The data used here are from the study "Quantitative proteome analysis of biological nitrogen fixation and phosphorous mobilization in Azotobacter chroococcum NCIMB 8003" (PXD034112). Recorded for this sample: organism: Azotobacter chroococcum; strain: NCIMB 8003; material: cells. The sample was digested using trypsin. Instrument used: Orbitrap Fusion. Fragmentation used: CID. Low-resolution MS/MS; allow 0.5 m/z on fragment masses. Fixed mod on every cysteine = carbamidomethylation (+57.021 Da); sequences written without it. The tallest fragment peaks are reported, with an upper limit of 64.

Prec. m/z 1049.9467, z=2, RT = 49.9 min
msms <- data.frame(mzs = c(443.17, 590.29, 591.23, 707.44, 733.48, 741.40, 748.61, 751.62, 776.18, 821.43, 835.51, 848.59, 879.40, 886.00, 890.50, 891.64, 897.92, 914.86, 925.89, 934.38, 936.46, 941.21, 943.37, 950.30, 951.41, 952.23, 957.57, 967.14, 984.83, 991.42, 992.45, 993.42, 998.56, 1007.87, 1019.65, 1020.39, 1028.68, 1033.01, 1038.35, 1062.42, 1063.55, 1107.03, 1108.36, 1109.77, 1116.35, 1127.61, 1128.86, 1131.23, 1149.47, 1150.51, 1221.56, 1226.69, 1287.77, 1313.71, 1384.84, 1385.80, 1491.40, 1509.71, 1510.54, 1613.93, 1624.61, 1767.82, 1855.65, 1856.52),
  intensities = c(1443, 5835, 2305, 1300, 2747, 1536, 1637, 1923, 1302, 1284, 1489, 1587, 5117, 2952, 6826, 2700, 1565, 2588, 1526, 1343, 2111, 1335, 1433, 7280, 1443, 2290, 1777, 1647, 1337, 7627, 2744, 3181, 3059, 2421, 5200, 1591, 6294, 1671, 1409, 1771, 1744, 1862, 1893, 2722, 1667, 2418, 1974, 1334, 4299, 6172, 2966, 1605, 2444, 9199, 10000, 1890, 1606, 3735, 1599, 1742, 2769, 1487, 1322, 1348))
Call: AEQFDCQASATGGWDCAPK
Assignment confidence: almost certain
Precursor mass error: +12.8 ppm | Matched intensity: 36% | Bond coverage: 10 of 18
Peaks accounted for:
| m/z | ion |
|---|---|
| 991.42 | y9 |
| 950.30 | b8 |
| 890.50 | y8 |
| 590.29 | y5 |
| 879.40 | b7 |
| 1149.47 | y11 |
| 1509.71 | b14 |
| 886.00 | y16++ |
| 1624.61 | b15 |
| 992.45 | y9 13C |
| 891.64 | y8 13C |
| 1108.36 | b10 |
| 1062.42 | y10 |
| 1510.54 | b14 13C |
| 1020.39 | b9-NH3 |
| 951.41 | b8 13C |
| 1856.52 | b17 13C |
| 1855.65 | b17 |
| 776.18 | y6 |